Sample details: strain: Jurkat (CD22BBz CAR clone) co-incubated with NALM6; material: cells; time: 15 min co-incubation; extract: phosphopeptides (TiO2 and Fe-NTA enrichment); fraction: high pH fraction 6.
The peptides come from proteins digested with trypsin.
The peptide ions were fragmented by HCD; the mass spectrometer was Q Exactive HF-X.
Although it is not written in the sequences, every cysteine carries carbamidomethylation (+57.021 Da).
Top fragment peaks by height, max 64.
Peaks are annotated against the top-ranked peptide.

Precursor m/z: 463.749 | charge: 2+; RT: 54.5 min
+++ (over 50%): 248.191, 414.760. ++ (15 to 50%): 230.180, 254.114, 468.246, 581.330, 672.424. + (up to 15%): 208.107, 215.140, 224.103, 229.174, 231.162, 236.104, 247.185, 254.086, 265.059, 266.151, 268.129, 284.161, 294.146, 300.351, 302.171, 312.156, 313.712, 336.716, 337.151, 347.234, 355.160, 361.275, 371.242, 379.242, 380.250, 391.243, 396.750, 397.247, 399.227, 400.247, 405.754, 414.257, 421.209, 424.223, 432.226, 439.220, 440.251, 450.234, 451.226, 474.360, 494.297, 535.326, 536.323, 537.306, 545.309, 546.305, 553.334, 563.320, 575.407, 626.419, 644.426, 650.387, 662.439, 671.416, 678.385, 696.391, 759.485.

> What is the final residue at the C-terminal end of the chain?
Lysine [K].

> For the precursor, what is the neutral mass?
Taking the proton mass 1.00728 off the m/z and then multiplying by 2 gives 925.483 Da.

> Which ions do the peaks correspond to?
  215.140 int. TL
  230.180 y2-H2O
  231.162 y2-NH3
  248.191 y2
  254.114 b3-H3PO4
  265.059 b2
  284.161 int. STL-H2O
  302.171 int. STL
  355.160 b4-H3PO4
  361.275 y3
  371.242 y7-H2O(2+)
  380.250 y7(2+)
  399.227 int. PSTL
  414.760 parent-H3PO4(2+)
  468.246 b5-H3PO4
  474.360 y4
  575.407 y5
  581.330 b6-H3PO4
  644.426 y6-H2O
  662.439 y6
  678.385 b7-H3PO4
  759.485 y7

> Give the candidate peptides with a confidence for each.
S[+79.9663]PSTLLPK[+4.0251]
Estimated confidence: confident, 99%

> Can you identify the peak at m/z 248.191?
m/z 248.191 = y2; the last 2 residues (PK), charge 1+.

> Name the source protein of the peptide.
Microtubule-associated protein 4 (MAP4, P27816), residues 825 to 832.